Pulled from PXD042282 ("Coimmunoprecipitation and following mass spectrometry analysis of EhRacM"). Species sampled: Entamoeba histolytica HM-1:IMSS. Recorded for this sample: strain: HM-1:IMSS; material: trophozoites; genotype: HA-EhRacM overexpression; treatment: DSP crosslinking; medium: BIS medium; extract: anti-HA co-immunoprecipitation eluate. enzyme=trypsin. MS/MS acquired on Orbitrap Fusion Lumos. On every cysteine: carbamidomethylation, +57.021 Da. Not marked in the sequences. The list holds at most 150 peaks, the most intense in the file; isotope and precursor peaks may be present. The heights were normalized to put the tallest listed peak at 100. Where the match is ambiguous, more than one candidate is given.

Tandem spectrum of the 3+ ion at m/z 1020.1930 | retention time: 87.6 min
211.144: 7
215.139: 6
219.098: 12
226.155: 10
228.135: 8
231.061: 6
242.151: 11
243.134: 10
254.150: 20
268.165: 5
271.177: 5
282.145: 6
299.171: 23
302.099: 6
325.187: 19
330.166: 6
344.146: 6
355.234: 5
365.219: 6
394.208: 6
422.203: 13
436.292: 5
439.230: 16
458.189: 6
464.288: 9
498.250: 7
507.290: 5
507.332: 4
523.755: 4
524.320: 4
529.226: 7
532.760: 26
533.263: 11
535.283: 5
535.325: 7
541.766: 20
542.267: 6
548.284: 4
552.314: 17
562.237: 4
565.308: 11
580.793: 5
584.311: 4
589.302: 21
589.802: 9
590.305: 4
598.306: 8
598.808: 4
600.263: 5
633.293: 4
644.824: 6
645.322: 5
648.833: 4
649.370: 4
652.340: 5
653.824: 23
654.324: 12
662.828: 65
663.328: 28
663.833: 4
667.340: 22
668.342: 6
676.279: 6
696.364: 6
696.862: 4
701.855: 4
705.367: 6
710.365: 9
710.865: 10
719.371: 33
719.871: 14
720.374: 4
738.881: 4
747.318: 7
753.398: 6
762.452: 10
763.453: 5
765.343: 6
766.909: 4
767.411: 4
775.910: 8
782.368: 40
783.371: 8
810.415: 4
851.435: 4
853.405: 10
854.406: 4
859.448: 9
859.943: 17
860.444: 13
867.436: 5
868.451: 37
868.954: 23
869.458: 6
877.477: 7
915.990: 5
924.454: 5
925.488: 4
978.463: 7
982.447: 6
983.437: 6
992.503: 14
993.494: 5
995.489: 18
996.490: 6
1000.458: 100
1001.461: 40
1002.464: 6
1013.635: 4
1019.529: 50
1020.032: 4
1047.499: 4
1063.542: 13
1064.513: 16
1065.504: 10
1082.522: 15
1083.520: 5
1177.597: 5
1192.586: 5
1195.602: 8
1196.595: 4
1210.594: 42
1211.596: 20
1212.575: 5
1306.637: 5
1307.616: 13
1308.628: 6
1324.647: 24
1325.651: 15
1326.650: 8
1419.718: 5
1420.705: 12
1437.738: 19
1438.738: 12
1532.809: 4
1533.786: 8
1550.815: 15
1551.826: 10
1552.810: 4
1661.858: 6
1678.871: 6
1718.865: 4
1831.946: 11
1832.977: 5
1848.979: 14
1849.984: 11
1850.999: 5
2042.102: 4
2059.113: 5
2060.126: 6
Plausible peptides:
1. QVSHISTGGGASLELLQGLPLPGVANLDDAE 0.99
Formula: C132H216N36O47
Precursor error: -1.5 ppm
Bond coverage: 20 of 30
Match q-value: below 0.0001
Protein match: Phosphoglycerate kinase (EHI_188180, C4M192)
Residues: 385-415
Precursor neutral mass: 3057.557 Da
Stretches of unproven order: Q1-V2, S3-I5, T7-G8, P20-L21, P22-V24, L27-D29, A30-E31
Peak annotations:
- internal LP, 211.144
- internal LE-CO, 215.139
- y2, 219.098
- b2, 228.135
- internal DD, 231.061
- internal LQ, 242.151
- internal LE, 243.134
- internal PGV, 254.150
- internal GLP, 268.165
- internal LQG, 299.171
- internal DDA, 302.099
- internal PGVA, 325.187
- internal SLE, 330.166
- internal LDD, 344.146
- internal LLQ, 355.234
- internal PLPG, 365.219
- internal HIST, 439.230
- internal NLDD, 458.189
- internal PLPGV, 464.288
- b11++, 498.250
- b12-H2O++, 532.760
- b12-H2O++ isotope, 533.263
- internal PLPGVA, 535.325
- b12++, 541.766
- b12++ isotope, 542.267
- b5-NH3, 548.284
- internal PGVANL, 552.314
- y5, 562.237
- b5, 565.308
- b13-H2O++, 589.302
- b13-H2O++ isotope, 589.802
- b13-H2O++ 2nd isotope, 590.305
- b13++, 598.306
- b13++ isotope, 598.808
- b6, 652.340
- b14-H2O++, 653.824
- b14-H2O++ isotope, 654.324
- b14++, 662.828
- b14++ isotope, 663.328
- b14++ 2nd isotope, 663.833
- y6, 676.279
- b15-H2O++, 710.365
- b15-H2O++ isotope, 710.865
- b15++, 719.371
- b15++ isotope, 719.871
- b15++ 2nd isotope, 720.374
- y7, 747.318
- b16-H2O++, 766.909
- b16-H2O++ isotope, 767.411
- b16++, 775.910
- b8, 810.415
- b18-H2O++, 859.448
- b18-NH3++, 859.943
- b18-NH3++ isotope, 860.444
- b9, 867.436
- b18++, 868.451
- b18++ isotope, 868.954
- b18++ 2nd isotope, 869.458
- b19-H2O++, 915.990
- b10, 924.454
- b11-NH3, 978.463
- y10-H2O, 982.447
- y10-NH3, 983.437
- b11, 995.489
- b11 isotope, 996.490
- y10, 1000.458
- y10 isotope, 1001.461
- y10 2nd isotope, 1002.464
- b12-H2O, 1064.513
- b12, 1082.522
- b12 isotope, 1083.520
- b13-H2O, 1177.597
- y12-H2O, 1192.586
- b13, 1195.602
- y12, 1210.594
- y12 isotope, 1211.596
- b14-H2O, 1306.637
- b14-NH3, 1307.616
- b14-NH3 isotope, 1308.628
- b14, 1324.647
- b14 isotope, 1325.651
- b14 2nd isotope, 1326.650
- b15-H2O, 1419.718
- b15-NH3, 1420.705
- b15, 1437.738
- b15 isotope, 1438.738
- b16-H2O, 1532.809
- b16-NH3, 1533.786
- b16, 1550.815
- b16 isotope, 1551.826
- b17-NH3, 1661.858
- b17, 1678.871
- b18-NH3, 1718.865
- b19-NH3, 1831.946
- b19, 1848.979
- b19 isotope, 1849.984
- b19 2nd isotope, 1850.999
- b21-NH3, 2042.102
- b21, 2059.113
- b21 isotope, 2060.126